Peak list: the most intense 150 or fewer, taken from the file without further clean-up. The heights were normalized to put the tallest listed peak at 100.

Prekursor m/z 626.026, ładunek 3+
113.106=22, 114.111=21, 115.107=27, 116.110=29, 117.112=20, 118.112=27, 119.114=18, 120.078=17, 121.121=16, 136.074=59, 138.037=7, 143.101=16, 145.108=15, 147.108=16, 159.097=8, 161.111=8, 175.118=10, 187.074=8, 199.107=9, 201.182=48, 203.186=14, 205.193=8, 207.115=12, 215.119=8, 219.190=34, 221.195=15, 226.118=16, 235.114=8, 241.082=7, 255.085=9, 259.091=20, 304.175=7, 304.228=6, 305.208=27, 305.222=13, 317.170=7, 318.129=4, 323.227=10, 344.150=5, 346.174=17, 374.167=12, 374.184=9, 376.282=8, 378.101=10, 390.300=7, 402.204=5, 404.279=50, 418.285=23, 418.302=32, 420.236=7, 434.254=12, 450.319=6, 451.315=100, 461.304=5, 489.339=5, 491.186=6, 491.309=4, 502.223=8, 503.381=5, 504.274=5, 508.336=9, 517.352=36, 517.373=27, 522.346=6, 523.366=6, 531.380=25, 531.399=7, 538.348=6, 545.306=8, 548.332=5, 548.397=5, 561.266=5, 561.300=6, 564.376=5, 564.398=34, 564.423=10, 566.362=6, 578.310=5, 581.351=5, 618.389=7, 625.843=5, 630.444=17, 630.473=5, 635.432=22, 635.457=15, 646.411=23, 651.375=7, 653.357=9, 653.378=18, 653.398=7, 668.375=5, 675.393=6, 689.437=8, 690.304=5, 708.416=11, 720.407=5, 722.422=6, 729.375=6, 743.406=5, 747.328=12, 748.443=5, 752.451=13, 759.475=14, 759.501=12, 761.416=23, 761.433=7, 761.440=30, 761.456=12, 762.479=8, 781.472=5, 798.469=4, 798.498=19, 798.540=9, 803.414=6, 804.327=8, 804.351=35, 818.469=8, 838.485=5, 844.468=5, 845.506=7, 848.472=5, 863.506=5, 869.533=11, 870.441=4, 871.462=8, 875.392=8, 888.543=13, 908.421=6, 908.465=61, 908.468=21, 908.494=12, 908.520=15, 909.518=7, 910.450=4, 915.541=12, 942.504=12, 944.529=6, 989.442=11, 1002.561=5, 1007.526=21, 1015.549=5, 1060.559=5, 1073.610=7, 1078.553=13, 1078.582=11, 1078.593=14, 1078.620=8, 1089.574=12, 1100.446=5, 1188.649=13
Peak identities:
451.315 y1
136.074 immonium Y
564.398 y2
418.302 b1
116.110 reporter ion
115.107 reporter ion
118.112 reporter ion
531.380 b2
646.411 b3
113.106 reporter ion
635.432 y3
114.111 reporter ion
1007.526 b6
908.468 b5
117.112 reporter ion
798.498 y4
119.114 reporter ion
121.121 reporter ion
1078.582 b7
869.533 y5
390.300 a1
761.433 b4
844.468 b5-CH4SO
503.381 a2
1060.559 b7-H2O
781.472 y4-NH3
What it could be:
1. [iTRAQ8plex]-LIDDM[Oxidation]VAYALK[iTRAQ8plex]	0.99
Backbone bonds with an ion: 10 of 10; Precursor neutral mass: 1875.056 Da; Order not fixed by the main ion series: none
Another precursor seems to contribute: [iTRAQ8plex]-VLLEENAGGEQEER [z=3] - y1 175.118, b3 630.444, y5 690.304, y6 747.328, y7 804.351, b7 1073.610

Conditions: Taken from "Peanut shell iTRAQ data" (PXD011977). Sample origin: Arachis hypogaea. Sample conditions: run type: fraction series; material: shell; extract: high-pH reversed-phase peptide fraction; itraq channels: mixed treatment conditions. The protein sample was treated with trypsin for digestion. Source instrument: TripleTOF 5600.